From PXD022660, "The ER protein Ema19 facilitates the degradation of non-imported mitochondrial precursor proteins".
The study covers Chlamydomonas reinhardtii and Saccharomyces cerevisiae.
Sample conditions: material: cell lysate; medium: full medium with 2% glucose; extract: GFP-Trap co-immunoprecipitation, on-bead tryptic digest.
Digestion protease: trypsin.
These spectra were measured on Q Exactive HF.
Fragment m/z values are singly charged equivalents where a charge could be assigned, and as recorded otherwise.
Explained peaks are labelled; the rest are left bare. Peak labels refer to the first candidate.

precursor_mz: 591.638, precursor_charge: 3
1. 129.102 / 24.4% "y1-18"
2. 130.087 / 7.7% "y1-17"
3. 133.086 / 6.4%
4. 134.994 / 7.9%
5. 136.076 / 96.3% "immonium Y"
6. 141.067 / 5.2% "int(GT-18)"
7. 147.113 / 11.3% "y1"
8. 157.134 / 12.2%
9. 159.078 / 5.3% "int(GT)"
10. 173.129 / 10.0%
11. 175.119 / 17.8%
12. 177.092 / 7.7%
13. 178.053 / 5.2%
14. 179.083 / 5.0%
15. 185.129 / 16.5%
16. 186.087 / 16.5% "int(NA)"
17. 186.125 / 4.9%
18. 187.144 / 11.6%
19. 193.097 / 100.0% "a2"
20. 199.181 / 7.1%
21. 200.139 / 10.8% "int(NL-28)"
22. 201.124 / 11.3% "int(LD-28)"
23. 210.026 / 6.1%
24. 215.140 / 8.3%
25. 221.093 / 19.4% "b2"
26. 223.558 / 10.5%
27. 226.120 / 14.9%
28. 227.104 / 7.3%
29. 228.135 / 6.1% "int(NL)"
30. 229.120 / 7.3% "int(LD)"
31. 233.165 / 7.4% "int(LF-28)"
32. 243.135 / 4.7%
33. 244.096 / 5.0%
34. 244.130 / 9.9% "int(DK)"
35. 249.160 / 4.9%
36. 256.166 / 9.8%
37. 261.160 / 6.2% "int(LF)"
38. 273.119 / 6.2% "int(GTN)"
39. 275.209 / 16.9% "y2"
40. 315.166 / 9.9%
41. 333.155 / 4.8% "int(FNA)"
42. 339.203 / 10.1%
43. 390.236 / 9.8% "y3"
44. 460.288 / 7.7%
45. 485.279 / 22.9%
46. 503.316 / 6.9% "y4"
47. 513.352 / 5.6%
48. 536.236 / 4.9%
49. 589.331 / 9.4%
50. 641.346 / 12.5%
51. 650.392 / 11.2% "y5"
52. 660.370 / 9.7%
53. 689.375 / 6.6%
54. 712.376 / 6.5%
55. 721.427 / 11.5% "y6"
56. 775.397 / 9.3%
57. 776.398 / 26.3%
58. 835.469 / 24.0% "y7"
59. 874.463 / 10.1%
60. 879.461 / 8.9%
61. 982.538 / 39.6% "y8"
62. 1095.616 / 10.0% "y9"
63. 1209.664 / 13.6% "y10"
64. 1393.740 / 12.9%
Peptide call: GYGTNANLFNAFLDKK
Match confidence: 99%
Source protein: Serine palmitoyltransferase 2 (LCB2, P40970)
Neutral mass: 1771.892 Da
Specificity: one end was not made by the enzyme